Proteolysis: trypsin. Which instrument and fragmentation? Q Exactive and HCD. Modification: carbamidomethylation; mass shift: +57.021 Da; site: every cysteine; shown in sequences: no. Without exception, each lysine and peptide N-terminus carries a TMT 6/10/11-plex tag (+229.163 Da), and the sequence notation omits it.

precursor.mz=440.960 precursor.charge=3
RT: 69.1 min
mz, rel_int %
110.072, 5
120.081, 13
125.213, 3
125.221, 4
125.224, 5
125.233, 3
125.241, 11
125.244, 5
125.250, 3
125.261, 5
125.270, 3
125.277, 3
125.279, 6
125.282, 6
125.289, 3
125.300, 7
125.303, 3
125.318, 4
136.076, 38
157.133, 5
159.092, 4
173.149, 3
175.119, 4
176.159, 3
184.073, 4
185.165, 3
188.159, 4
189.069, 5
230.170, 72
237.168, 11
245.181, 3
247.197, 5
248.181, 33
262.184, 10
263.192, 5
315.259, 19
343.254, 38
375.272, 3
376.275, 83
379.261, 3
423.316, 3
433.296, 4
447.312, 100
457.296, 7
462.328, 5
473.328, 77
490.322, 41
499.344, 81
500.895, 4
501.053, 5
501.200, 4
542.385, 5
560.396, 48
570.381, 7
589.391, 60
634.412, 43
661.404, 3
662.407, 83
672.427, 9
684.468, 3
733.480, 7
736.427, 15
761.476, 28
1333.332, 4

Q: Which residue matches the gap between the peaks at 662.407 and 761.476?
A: Subtraction gives 99.069, which matches the residue mass of valine (V) (99.068).

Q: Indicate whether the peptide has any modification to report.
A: No modifications to list.

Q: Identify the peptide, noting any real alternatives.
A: IVGYVLAK 99%

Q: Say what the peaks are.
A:
- imm. Y, 136.08
- whole tag, 230.17
- a1, 315.26
- b1, 343.25
- y1, 376.28
- y2, 447.31
- b3, 499.34
- y3-H2O, 542.39
- y3, 560.40
- a4, 634.41
- b4, 662.41
- a5, 733.48
- b5, 761.48

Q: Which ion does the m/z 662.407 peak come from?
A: For m/z 662.407, the assignment is b4: the first 4 residues (IVGY), charge 1+.

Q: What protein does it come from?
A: N-terminal amino-acid N(alpha)-acetyltransferase NatA (NAA10, A0A8C5BEB7), residues 52 to 59.

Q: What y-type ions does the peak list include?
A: y1, y2 and y3.